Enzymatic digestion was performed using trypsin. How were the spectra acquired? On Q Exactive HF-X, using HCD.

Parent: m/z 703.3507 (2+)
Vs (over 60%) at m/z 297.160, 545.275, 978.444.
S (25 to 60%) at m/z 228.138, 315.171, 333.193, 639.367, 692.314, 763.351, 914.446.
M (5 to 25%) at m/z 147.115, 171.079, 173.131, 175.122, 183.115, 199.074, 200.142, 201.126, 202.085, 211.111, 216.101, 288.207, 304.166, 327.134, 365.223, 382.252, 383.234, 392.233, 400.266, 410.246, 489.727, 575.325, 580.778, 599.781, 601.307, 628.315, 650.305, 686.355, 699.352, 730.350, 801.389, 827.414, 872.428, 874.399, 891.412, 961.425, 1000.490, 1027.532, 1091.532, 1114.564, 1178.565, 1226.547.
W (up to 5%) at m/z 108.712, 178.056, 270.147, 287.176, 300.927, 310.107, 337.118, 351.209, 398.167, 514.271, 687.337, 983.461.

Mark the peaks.
* 175.122 = y1 +R
* 333.193 = y3 +GT
* 545.275 = y5 +PD
* 692.314 = y6 +M[Oxidation]
* 763.351 = y7 +A
* 891.412 = y8 +Q
* 978.444 = y9 +S
* 489.727 = y9++
* 1091.532 = y10 +I
* 1178.565 = y11 +S
* 228.138 = b2 +LN
* 315.171 = b3 +S
* 628.315 = y6-CH4SO
* 699.352 = y7-CH4SO
* 827.414 = y8-CH4SO
* 914.446 = y9-CH4SO
* 961.425 = y9-NH3
* 1027.532 = y10-CH4SO
* 1114.564 = y11-CH4SO
* 580.778 = y11-H2O++
* 211.111 = b2-NH3
* 297.160 = b3-H2O
* 410.246 = b4-H2O
* 200.142 = a2
* 287.176 = a3
* 173.131 = internal SI-CO
* 183.115 = internal SI-H2O
* 201.126 = internal SI
* 202.085 = internal NS
* 216.101 = internal SQ

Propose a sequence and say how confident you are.
LNSISQAM[Oxidation]PDGTR
Confidence: confident, 99%

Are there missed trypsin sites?
Missed cleavages: none.

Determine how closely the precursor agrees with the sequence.
The calculated m/z comes out at 703.3406, for an error of +14.3 ppm.

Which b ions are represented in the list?
b2 and b3.

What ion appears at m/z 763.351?
What appears at m/z 763.351 is y7, namely the last 7 residues (AMPDGTR), charge 1+.